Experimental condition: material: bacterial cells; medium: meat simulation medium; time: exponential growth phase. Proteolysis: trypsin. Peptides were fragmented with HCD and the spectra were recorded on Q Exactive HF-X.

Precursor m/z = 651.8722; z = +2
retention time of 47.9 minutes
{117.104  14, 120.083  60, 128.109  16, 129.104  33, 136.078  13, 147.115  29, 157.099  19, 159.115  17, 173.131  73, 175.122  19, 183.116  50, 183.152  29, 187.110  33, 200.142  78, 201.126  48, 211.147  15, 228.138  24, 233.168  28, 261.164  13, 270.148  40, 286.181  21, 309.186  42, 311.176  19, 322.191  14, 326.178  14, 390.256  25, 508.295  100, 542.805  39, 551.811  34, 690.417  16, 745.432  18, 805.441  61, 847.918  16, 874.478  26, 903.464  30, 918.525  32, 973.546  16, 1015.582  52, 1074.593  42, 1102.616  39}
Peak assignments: y(1) = 147.115; y(6) = 690.417; y(7) = 805.441; y(8) = 918.525; y(9) = 1015.582; y(9)(2+) = 508.295; y(10) = 1102.616; y(10)(2+) = 551.811; b(2) = 201.126; y(1)-H2O = 129.104; y(10)-H2O(2+) = 542.805; b(2)-H2O = 183.116; b(3)-H2O = 270.148; a(2) = 173.131; internal PI-CO = 183.152; internal PI = 211.147; internal PID = 326.178
Sequences that fit:
#1 VTSPIDSTLLEK, confident, 99%
Monoisotopic mass: 1301.7078 Da | Error: +16.9 ppm | Cleavages seen: 6 of 11 | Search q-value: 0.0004 | Observed mass: 1301.730 Da